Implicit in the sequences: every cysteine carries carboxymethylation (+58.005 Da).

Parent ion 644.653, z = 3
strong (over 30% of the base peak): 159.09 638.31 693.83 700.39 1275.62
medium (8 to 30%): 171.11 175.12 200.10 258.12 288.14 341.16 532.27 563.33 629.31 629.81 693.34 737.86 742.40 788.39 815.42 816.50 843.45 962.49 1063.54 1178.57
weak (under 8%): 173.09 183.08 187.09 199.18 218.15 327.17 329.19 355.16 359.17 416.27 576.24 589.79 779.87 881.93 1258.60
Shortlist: {"VAWTAQPDTFDHFQLR": "confident"}
Mods: none
Molecular formula: C89H126N24O25
Cleavages seen: 12 of 15
Order not shown by the fragments: V1-A2, A5-Q6, Q14-L15
Peak labels:
159.09  imm(W)
171.11  b2
173.09  internal-TA
175.12  y1
200.10  internal-AQ
258.12  internal-AW
288.14  internal-WT
341.16  internal-AWT-H2O
359.17  internal-AWT
416.27  y3
532.27  y8^2+
563.33  y4
589.79  y9^2+
629.31  y10-H2O^2+
629.81  y10-H2O^2+ iso1
638.31  y10^2+
693.34  y11-H2O^2+
693.83  y11-NH3^2+
700.39  y5
737.86  y12^2+
779.87  y13-NH3^2+
788.39  y13^2+
815.42  y6
962.49  y7
1063.54  y8
1178.57  y9
1275.62  y10

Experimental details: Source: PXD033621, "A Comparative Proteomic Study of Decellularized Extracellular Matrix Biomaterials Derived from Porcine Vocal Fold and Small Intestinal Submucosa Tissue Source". The sample was prepared from Sus scrofa. Sample conditions: material: vocal fold; treatment: decellularized. The proteins were cleaved with trypsin. Instrument for these spectra: Orbitrap Fusion.